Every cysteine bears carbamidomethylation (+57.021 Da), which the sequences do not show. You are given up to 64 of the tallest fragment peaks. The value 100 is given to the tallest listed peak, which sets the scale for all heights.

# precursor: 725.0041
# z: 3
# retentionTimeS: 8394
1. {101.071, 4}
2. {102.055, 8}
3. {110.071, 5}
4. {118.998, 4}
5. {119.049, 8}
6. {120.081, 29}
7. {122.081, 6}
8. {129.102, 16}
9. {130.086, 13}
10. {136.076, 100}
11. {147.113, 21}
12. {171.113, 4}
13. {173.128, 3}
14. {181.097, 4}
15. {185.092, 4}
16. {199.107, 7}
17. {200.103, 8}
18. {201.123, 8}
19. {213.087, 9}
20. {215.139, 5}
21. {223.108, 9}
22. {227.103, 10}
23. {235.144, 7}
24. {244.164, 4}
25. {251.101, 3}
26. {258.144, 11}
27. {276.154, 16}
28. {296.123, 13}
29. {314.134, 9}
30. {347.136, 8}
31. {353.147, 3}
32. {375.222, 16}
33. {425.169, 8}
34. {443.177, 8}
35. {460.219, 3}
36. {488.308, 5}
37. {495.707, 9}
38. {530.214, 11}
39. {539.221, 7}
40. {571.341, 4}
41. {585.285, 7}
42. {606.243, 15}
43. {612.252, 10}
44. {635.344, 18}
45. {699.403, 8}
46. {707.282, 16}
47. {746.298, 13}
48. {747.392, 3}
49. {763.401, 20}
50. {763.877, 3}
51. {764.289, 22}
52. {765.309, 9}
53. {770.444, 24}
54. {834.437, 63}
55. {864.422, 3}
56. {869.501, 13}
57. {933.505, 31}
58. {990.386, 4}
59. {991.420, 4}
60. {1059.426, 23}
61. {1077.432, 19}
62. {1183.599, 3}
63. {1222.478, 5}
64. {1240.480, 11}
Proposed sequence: DPTEYTGPESYVAQM(ox)IVEK - 99%
Molecular formula: C95H145N21O35S
Mass error: -1.3 ppm
Share of listed intensity explained: 76%
Source protein: Inositol 1,4,5-trisphosphate-gated calcium channel ITPR2 (ITPR2, Q14571)
Position in protein: 2603-2621
Measured neutral mass: 2171.990 Da
Stretches of unproven order: D1-P2, G7-E9
Assignments: 101.07 is imm(Q); 102.06 is imm(E); 129.10 is y1-H2O; 130.09 is y1-NH3; 136.08 is imm(Y); 147.11 is y1; 171.11 is VA internal; 181.10 is PT-H2O internal; 185.09 is a2; 199.11 is PT internal; 200.10 is AQ internal; 213.09 is b2; 223.11 is SY-CO internal; 227.10 is PE internal; 251.10 is SY internal; 258.14 is y2-H2O; 276.15 is y2; 296.12 is b3-H2O; 314.13 is b3; 347.14 is AQM(ox) internal; 375.22 is y3; 425.17 is b4-H2O; 443.18 is b4; 460.22 is AQM(ox)I internal; 488.31 is y4; 571.34 is y5-CH4SO; 606.24 is b5; 635.34 is y5; 699.40 is y6-CH4SO; 707.28 is b6; 746.30 is b7-H2O; 763.40 is y6; 770.44 is y7-CH4SO; 834.44 is y7; 933.51 is y8; 1059.43 is b10-H2O; 1077.43 is b10; 1183.60 is y10; 1222.48 is b11-H2O; 1240.48 is b11

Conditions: The sample was sourced from Homo sapiens. Experimental condition: method: Q Exactive, LC-MS/MS. Digestion: trypsin. Frag. method: HCD.